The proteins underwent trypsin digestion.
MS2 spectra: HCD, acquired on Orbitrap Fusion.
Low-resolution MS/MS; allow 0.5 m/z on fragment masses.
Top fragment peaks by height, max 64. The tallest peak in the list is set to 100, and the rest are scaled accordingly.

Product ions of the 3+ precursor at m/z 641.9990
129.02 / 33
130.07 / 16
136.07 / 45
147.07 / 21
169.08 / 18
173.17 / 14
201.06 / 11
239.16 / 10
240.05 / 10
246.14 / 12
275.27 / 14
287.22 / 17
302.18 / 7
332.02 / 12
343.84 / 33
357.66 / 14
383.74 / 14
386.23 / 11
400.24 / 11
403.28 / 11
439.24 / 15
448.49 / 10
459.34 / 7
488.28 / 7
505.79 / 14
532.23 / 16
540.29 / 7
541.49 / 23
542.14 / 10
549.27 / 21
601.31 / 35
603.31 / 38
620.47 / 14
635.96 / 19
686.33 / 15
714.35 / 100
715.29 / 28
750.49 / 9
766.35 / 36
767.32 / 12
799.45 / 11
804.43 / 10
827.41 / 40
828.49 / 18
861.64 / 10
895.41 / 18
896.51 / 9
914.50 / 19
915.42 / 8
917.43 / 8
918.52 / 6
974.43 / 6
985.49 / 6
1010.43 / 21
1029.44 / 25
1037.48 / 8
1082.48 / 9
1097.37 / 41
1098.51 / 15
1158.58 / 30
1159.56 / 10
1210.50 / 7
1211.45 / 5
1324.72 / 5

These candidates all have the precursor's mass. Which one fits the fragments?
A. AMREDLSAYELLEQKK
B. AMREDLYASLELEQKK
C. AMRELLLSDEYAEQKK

Candidate C, AMRELLLSDEYAEQKK. b and y ions matched to peaks: 9 for A, 10 for B and 24 for C.

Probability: 99%
Ion assignments: y_1 at 147.07, y_2 at 275.27, y_3 at 403.28, y_4 at 532.23, y_5 at 603.31, y_5++ at 302.18, y_6 at 766.35, y_6++ at 383.74, y_7 at 895.41, y_8 at 1010.43, y_8++ at 505.79, y_9 at 1097.37, y_9++ at 549.27, y_10 at 1210.50, y_14++ at 861.64, b_4 at 488.28, b_5 at 601.31, b_6 at 714.35, b_6++ at 357.66, b_7 at 827.41, b_8 at 914.50, b_9 at 1029.44, b_10 at 1158.58, y_1-H2O at 129.02, y_3-NH3 at 386.23, y_9-H2O++ at 540.29, a_6 at 686.33, a_7 at 799.45, p-H2O+++ at 635.96, imm. Y at 136.07, b_6 isotope at 715.29, y_6 isotope at 767.32, b_7 isotope at 828.49, b_8 isotope at 915.42, y_9 isotope at 1098.51, b_10 isotope at 1159.56, y_10 isotope at 1211.45